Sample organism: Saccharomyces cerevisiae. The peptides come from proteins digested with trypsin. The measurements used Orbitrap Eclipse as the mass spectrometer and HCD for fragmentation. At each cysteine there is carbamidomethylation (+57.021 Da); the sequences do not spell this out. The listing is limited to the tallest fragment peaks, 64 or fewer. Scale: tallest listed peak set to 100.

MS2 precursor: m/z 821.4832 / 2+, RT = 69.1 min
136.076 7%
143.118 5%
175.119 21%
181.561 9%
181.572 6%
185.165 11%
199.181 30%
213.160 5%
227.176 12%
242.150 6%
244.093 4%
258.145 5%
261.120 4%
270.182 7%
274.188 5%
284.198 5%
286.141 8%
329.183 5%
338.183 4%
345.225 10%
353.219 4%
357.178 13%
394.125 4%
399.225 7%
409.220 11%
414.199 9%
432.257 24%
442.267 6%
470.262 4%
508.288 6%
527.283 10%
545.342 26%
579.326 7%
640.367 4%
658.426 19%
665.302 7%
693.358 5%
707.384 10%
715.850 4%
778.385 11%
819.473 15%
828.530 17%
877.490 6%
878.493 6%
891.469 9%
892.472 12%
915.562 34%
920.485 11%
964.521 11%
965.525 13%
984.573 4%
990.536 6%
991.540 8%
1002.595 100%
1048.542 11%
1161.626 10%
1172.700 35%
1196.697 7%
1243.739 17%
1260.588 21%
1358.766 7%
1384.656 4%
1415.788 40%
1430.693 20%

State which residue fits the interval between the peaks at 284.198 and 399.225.
The gap is 115.027, which matches aspartate (D), residue mass 115.027.

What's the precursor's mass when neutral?
Neutral mass = 2 × (m/z − 1.00728) = 1640.952 Da.

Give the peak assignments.
175.119 -> y1+ +R; 274.188 -> y2+ +V; 345.225 -> y3+ +A; 432.257 -> y4+ +S; 545.342 -> y5+ +L; 658.426 -> y6+ +I; 828.530 -> y7+ +K[+42.0106]; 915.562 -> y8+ +S; 1002.595 -> y9+ +S; 1172.700 -> y10+ +K[+42.0106]; 1243.739 -> y11+ +A; 1358.766 -> y12+ +D; 1415.788 -> y13+ +G; 227.176 -> b2+ +LL; 284.198 -> b3+ +G; 399.225 -> b4+ +D; 470.262 -> b5+ +A; 640.367 -> b6+ +K[+42.0106]; 199.181 -> a2+; 442.267 -> a5+; 242.150 -> int AK[+42.0106]; 244.093 -> int GDA; 258.145 -> int K[+42.0106]S; 286.141 -> int LGD; 329.183 -> int AK[+42.0106]S; 357.178 -> int DAK[+42.0106]; 414.199 -> int GDAK[+42.0106]; 143.118 -> imm. K(ac)

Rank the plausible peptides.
{"LLGDAK[+42.0106]SSK[+42.0106]ILSAVR": "90%"}

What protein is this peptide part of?
Guanosine-diphosphatase (GDA1, P32621), residues 177 to 191.

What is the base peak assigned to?
The ion y9+ accounts for m/z 1002.595: the last 9 residues (SSKILSAVR), charge 1+.

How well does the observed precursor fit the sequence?
The calculated m/z comes out at 821.4803, for an error of +3.5 ppm.

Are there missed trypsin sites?
Missed sites: 0.